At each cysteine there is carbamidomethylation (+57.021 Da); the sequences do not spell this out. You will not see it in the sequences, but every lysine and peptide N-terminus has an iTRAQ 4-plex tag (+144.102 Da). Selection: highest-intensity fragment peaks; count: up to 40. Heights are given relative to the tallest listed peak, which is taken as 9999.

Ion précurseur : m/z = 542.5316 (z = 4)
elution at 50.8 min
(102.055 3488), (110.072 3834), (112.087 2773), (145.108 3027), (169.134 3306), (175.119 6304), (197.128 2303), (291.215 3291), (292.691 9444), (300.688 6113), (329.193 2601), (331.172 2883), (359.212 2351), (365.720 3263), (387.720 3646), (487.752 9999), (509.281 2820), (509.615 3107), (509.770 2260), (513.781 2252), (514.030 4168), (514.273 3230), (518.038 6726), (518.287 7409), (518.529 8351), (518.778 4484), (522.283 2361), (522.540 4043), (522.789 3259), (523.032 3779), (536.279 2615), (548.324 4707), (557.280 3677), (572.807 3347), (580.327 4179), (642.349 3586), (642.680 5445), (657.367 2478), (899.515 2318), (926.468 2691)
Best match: ADNKGMS(+79.97)PVVSEHRK - confident
Mods: phosphorylation on S7 | Elemental formula: C80[13C]9H152N26[15N]3O29PS | Source protein: Ataxin-2 (Atxn2, O70305) | Protein positions: 747-761 | Protein's organism: Mus musculus
Fragment ions:
(102.055 3488) <Imm-E>, (110.072 3834) <Imm-H>, (112.087 2773) <Imm-R-NH3>, (145.108 3027) <tag ion>, (169.134 3306) <n/a>, (175.119 6304) <n/a>, (197.128 2303) <n/a>, (291.215 3291) <y1>, (292.691 9444) <y3(2+)>, (300.688 6113) <n/a>, (329.193 2601) <n/a>, (331.172 2883) <b2>, (359.212 2351) <b4(2+)>, (365.720 3263) <n/a>, (387.720 3646) <b5(2+)>, (487.752 9999) <b7-H3PO4(2+)>, (509.281 2820) <n/a>, (509.615 3107) <n/a>, (509.770 2260) <n/a>, (513.781 2252) <n/a>, (514.030 4168) <n/a>, (514.273 3230) <n/a>, (518.038 6726) <parent-H3PO4(4+)>, (518.287 7409) <parent-H3PO4(4+) iso1>, (518.529 8351) <n/a>, (518.778 4484) <n/a>, (522.283 2361) <n/a>, (522.540 4043) <n/a>, (522.789 3259) <n/a>, (523.032 3779) <n/a>, (536.279 2615) <b8-H3PO4(2+)>, (548.324 4707) <y8(2+)>, (557.280 3677) <n/a>, (572.807 3347) <n/a>, (580.327 4179) <n/a>, (642.349 3586) <n/a>, (642.680 5445) <n/a>, (657.367 2478) <n/a>, (899.515 2318) <y6>, (926.468 2691) <n/a>

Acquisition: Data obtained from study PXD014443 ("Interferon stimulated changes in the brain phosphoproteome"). Sampled organism(s): Mus musculus. Conditions of this sample: material: primary astrocytes; extract: singly phosphorylated peptides; fraction: 2. Protein cleavage by trypsin. These spectra were measured on Q Exactive.